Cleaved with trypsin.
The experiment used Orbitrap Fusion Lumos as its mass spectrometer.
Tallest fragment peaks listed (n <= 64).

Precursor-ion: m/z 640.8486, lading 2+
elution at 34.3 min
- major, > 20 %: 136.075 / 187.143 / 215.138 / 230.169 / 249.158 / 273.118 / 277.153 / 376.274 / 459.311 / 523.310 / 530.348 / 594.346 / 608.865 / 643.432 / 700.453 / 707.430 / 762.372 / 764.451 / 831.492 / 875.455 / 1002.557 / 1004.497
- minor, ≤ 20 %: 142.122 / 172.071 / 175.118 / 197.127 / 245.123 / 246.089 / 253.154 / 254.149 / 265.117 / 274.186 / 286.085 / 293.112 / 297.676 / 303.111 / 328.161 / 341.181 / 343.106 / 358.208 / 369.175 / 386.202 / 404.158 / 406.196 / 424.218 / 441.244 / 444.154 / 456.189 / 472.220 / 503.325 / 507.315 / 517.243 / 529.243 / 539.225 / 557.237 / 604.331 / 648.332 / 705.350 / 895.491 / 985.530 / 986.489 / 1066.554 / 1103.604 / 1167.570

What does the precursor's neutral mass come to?
Using (m/z − 1.00728) × 2, the mass is 1279.683 Da.

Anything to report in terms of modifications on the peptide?
Yes, modified as follows: oxidation on M9 and a TMT 6/10/11-plex tag on K10.

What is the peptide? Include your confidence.
ITGNMGLAM(ox)K(tmt), 99%

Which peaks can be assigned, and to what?
y5-CH4SO 700.45, y3-CH4SO 530.35, y3 594.35, y5 764.45, y1 376.27, y2-CH4SO 459.31, y2 523.31, y4-CH4SO 643.43, int(TGN) 273.12, y6-CH4SO 831.49, y8-CH4SO 1002.56, y4 707.43, b2 215.14, intact tag 230.17, a2 187.14, y6 895.49, y8 1066.55, b6-NH3 557.24, b4 386.20, b2-H2O 197.13, int(TGNM) 404.16, int(GNM) 303.11, b3-H2O 254.15, y9-CH4SO 1103.60, a4 358.21, b4-NH3 369.18, b5 517.24

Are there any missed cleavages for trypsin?
It has none.